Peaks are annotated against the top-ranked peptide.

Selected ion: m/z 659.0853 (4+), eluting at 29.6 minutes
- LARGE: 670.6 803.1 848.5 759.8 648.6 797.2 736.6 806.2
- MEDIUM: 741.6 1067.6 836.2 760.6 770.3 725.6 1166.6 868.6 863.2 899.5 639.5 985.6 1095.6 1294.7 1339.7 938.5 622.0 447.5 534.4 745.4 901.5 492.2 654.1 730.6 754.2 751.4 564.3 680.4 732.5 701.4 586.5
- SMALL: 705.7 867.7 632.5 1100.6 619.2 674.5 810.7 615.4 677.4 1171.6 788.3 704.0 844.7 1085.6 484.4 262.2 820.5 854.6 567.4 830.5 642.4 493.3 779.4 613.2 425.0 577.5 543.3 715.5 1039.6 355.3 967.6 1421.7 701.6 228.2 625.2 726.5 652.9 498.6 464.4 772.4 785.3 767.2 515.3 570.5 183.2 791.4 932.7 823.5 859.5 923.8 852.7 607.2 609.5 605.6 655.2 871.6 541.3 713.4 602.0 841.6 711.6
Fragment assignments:
b3: 228.2
y13+++: 447.5
y5: 567.4
y11++: 586.5
y12++: 622.0
y13++: 670.6
y6: 680.4
y14-H2O++: 725.6
y7: 751.4
y21+++: 759.8
y22+++: 803.1
y16-H2O++: 810.7
y8-H2O: 830.5
y23+++: 836.2
y8: 848.5
b8: 899.5
y18++: 932.7
y9-H2O: 967.6
y9: 985.6
a10: 1067.6
b10: 1095.6
y10: 1100.6
b11: 1166.6
y11: 1171.6
b12: 1294.7
y13: 1339.7
Possible identities:
#1 GAVEAWREPVAQPAADHPALASAYR (confidence 0.99)
PTMs: none; Theoretical neutral mass: 2632.3146 Da; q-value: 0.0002

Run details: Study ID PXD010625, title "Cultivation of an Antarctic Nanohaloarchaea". The digesting enzyme was trypsin. MS instrument: Orbitrap Fusion Lumos. The fragment scans are low resolution (about ±0.5 m/z).